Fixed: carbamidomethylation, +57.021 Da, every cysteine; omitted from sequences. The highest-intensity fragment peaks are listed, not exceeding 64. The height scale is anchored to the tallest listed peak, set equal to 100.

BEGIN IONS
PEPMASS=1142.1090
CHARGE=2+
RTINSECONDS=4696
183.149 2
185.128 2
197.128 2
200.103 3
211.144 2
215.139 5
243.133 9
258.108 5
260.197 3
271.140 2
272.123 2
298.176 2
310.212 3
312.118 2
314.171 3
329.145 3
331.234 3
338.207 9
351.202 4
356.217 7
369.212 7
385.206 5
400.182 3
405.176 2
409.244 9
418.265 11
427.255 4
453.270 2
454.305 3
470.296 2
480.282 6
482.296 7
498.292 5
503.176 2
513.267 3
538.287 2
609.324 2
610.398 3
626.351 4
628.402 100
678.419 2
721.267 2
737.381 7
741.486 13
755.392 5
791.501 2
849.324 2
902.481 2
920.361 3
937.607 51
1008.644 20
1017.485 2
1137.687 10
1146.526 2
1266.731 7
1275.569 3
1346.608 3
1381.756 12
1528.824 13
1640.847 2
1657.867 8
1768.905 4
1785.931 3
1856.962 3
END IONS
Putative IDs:
1) ELLAAQEFDEEAPVIPISALK - very high
Mods: none
Monoisotopic mass: 2282.2046 Da
Explained intensity: 90%
Bond coverage: 16 of 20
Precursor neutral mass: 2282.203 Da
Order not shown by the fragments: E1-L2, P13-V14, P16-I17, L20-K21
Peak annotations:
mz,ion
628.402,y6+
937.607,y9+
1008.644,y10+
1528.824,y14+
741.486,y7+
1381.756,y13+
418.265,y4+
1137.687,y11+
243.133,b2+
338.207,b3-H2O+
409.244,b4-H2O+
1657.867,y15+
1266.731,y12+
482.296,internal PISAL
737.381,b7-H2O+
356.217,b3+
369.212,internal PISA
480.282,b5-H2O+
258.108,internal QE
755.392,b7+
215.139,a2+
498.292,b5+
427.255,b4+
626.351,b6+
1768.905,y16-NH3+
329.145,internal AQE
310.212,internal PVI
1346.608,b12+
400.182,internal AAQE
331.234,y3+
1856.962,y17+
200.103,internal AQ
1275.569,b11+
1785.931,y16+
260.197,y2+
470.296,a5+
271.140,internal AAQ
197.128,internal PV
405.176,internal QEF
298.176,internal PIS
211.144,internal IP
185.128,internal LA
1146.526,b10+
609.324,b6-NH3+
183.149,internal IP-CO
1017.485,b9+
1640.847,y15-NH3+

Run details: Peptides were produced with trypsin as the protease. Mass spectrometer: Q Exactive. Fragmentation method: HCD.